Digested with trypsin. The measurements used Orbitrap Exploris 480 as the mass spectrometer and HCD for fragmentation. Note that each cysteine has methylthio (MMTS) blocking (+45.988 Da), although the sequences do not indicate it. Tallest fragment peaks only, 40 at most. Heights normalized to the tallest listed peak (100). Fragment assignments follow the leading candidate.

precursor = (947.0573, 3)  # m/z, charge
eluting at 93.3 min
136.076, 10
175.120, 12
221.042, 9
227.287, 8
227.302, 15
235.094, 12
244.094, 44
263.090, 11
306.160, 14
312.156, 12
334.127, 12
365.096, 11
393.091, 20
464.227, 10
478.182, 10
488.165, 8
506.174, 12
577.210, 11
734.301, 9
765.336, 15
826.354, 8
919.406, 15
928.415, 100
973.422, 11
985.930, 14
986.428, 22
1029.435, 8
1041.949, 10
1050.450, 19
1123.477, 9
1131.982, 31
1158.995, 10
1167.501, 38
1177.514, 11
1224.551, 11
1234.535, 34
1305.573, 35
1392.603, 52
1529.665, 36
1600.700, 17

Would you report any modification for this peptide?
Nope.

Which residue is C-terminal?
Arginine, symbol R.

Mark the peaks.
136.076 (imm Y), 175.120 (y1), 221.042 (internal AC), 235.094 (internal CL-28), 244.094 (b3), 263.090 (internal CL), 306.160 (y2), 334.127 (internal ACL), 365.096 (a4), 393.091 (b4), 464.227 (internal PSAAH), 478.182 (a5), 488.165 (b5-18), 506.174 (b5), 577.210 (b6), 765.336 (y13^2), 826.354 (y6), 919.406 (y17-18^2), 928.415 (y17^2), 973.422 (y7), 985.930 (y18^2), 986.428 (y18^2 13C), 1050.450 (y19^2), 1123.477 (y20-17^2), 1131.982 (y20^2), 1158.995 (y21-17^2), 1167.501 (y21^2), 1177.514 (y9), 1234.535 (y10), 1305.573 (y11), 1392.603 (y12), 1529.665 (y13), 1600.700 (y14)

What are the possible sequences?
GDACLAYEDPSAAHSAGGFFNNYEMR
Estimated probability: 99%

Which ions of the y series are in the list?
y1, y2, y6, y7, y9, y10, y11, y12, y13, y14, y17, y18, y19, y20 and y21.